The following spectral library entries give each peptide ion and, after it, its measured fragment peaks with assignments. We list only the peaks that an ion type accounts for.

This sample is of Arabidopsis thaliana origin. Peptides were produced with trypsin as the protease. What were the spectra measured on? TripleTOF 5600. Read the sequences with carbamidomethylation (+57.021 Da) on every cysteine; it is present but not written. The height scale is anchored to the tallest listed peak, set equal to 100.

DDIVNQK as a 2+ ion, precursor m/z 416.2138
147.113/20 [y1]
231.061/25 [b2]
257.164/37 [y2-H2O]
258.145/57 [y2-NH3]
344.146/28 [b3]
372.188/40 [y3-NH3]
389.214/60 [y3]
488.288/100 [y4]
Confidence in the match: 0.95